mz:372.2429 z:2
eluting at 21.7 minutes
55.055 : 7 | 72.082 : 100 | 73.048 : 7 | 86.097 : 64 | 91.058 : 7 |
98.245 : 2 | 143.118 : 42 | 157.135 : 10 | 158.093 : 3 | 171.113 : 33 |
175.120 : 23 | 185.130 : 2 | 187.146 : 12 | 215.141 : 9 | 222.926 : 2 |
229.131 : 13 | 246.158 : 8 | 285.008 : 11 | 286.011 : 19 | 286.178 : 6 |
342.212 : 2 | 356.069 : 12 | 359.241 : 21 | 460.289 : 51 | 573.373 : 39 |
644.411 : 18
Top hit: VAITIAR (very high)
Modified residues: none
Calculated monoisotopic mass: 742.4701 Da
Precursor mass error: +1.5 ppm
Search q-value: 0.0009
Measured neutral mass: 742.471 Da
Order taken from the database: none
Fragment ions: y1 (175.120); y2 (246.158); y3 (359.241); y4 (460.289); y5 (573.373); y6 (644.411); b2 (171.113); y1-NH3 (158.093); y2-NH3 (229.131); y3-NH3 (342.212); a2 (143.118); internal-AI-CO (157.135); internal-AI (185.130); internal-IT-CO (187.146); internal-IT (215.141); internal-AIT (286.178); imm. V (72.082); imm. L/I (86.097)

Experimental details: Proteolysis: trypsin. Fragmentation mode: HCD.